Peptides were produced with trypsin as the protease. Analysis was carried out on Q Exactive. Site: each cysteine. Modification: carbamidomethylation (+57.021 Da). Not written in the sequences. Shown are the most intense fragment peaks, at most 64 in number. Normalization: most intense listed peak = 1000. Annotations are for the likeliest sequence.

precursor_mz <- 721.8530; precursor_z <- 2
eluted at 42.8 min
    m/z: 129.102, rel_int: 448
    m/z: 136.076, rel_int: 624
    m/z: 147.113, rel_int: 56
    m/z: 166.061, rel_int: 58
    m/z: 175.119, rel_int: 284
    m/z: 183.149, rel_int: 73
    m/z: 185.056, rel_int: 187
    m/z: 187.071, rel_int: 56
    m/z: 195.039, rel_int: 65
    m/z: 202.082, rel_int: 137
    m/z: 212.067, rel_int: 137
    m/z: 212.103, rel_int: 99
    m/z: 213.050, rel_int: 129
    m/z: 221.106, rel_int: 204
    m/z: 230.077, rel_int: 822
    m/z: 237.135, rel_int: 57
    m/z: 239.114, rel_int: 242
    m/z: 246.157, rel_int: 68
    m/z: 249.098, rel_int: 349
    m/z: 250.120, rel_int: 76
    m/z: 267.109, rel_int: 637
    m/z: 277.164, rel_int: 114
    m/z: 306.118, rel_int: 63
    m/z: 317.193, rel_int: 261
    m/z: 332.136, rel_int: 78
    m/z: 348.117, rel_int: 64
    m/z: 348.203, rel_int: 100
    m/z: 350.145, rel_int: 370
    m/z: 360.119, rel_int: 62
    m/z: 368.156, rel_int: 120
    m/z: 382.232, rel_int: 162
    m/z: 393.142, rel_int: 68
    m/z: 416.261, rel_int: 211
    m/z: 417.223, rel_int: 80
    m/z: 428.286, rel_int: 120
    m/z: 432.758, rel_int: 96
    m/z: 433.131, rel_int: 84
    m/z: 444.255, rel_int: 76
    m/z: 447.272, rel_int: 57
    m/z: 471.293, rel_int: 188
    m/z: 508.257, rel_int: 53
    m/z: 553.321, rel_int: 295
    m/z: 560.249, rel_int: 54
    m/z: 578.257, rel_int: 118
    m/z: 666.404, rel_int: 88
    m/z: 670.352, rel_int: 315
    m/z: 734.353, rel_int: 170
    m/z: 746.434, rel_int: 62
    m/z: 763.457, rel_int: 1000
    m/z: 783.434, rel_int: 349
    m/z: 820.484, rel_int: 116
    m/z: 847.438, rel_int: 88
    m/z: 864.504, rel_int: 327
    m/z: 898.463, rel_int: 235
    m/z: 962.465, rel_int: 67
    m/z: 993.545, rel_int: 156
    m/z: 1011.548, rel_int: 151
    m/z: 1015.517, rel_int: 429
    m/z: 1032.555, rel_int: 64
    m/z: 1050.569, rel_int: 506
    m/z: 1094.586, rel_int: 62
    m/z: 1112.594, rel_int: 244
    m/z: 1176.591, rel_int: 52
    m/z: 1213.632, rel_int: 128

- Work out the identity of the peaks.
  {"763.457": "y7", "230.077": "b2", "136.076": "Y immonium", "1050.569": "y10", "864.504": "y8", "553.321": "y5", "175.119": "y1", "317.193": "y3", "416.261": "y4", "382.232": "y7²⁺", "993.545": "y9", "212.067": "b2-H2O", "202.082": "a2", "213.050": "b2-NH3", "1213.632": "y11", "348.203": "int PLH", "432.758": "y8²⁺", "666.404": "y6", "433.131": "b4-NH3", "246.157": "y2", "393.142": "b3", "1032.555": "y10-H2O", "746.434": "y7-NH3", "447.272": "int PLHV", "237.135": "int HV", "187.071": "int GE"}

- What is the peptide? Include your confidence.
  DNYGETPLHVAAR
Est. probability: 0.99
Alternative assignments: -

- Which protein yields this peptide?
  Ankyrin repeat protein (TDE_2693, Q73J83), residues 345 to 357.

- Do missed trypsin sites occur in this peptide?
  It has none.

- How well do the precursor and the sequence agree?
  Error in ppm: -2.5 (calculated m/z 721.8548).